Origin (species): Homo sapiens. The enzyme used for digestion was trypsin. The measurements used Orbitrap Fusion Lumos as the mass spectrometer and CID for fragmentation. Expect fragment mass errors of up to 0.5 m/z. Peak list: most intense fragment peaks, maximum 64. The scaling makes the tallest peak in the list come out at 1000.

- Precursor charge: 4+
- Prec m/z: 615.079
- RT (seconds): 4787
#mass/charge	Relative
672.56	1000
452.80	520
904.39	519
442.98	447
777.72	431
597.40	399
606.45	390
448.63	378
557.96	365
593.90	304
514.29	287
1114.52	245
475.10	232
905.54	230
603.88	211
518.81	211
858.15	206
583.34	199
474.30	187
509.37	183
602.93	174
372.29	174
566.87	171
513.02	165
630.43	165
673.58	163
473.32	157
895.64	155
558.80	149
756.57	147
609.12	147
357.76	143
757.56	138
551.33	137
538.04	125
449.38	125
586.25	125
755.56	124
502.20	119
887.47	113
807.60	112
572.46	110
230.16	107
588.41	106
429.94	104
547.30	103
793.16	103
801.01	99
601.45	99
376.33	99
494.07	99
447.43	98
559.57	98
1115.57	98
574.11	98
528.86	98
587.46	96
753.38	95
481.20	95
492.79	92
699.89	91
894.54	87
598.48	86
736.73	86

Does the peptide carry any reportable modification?
Yes, list a TMT 6/10/11-plex tag on the N-terminus and a TMT 6/10/11-plex tag on K8.

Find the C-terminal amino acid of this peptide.
R = arginine.

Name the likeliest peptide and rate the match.
[TMT6plex]-SQGQLNEK[TMT6plex]PLPEGWEMR
Confidence in the match: 99%

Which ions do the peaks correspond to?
{"672.56": "b8++", "452.80": "y7++", "904.39": "y7", "777.72": "b10++", "557.96": "y9++", "1114.52": "y9", "905.54": "y7 iso1", "858.15": "y12++", "474.30": "a3", "509.37": "y8++", "630.43": "b4", "502.20": "b3", "801.01": "y11++", "1115.57": "y9 iso1", "736.73": "y10++"}

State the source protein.
E3 ubiquitin-protein ligase Itchy homolog (ITCH, Q96J02), residues 471 to 487.

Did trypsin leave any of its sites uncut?
It has none.

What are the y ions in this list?
y7, y8, y9, y10, y11 and y12.